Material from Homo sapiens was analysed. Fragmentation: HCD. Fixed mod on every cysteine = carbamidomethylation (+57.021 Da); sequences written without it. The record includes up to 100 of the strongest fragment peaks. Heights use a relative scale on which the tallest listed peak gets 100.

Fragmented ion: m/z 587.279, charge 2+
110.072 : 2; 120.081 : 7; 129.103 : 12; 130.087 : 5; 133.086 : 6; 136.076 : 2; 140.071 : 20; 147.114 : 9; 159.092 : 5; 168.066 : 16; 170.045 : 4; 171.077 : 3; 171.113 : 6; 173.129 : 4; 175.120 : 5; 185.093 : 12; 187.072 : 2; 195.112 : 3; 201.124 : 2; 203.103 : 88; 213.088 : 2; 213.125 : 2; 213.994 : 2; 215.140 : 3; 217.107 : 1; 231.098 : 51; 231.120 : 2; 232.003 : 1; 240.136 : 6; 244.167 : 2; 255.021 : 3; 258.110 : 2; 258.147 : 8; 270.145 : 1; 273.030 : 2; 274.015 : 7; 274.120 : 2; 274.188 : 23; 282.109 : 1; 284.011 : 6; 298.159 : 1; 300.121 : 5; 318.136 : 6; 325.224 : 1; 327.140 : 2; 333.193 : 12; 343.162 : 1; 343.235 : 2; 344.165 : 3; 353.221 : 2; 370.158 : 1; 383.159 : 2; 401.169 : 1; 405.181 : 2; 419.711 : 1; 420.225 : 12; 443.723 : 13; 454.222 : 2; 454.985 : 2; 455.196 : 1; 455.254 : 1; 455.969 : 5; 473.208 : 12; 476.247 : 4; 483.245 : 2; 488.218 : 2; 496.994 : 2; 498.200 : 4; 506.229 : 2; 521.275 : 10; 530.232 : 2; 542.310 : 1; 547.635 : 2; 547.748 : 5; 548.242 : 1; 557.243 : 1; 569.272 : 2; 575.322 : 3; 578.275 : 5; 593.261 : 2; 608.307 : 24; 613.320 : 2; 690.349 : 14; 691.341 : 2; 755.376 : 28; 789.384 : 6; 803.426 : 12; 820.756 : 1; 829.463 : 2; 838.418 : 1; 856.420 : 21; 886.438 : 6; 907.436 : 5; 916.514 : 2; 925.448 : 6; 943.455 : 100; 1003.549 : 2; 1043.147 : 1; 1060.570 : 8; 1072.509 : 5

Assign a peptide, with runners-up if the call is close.
TESTFSTSWK, 99%

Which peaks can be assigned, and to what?
120.081 is immonium F; 129.103 is y1-H2O; 130.087 is y1-NH3; 147.114 is y1; 159.092 is immonium W; 203.103 is a2; 213.088 is b2-H2O; 231.098 is b2; 274.120 is SW internal; 300.121 is b3-H2O; 333.193 is y2; 401.169 is b4-H2O; 419.711 is y7-H2O 2+; 420.225 is y3; 521.275 is y4; 548.242 is b5-H2O; 578.275 is parent-H2O 2+; 608.307 is y5; 755.376 is y6; 838.418 is y7-H2O; 856.420 is y7; 925.448 is y8-H2O; 943.455 is y8

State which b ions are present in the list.
b2.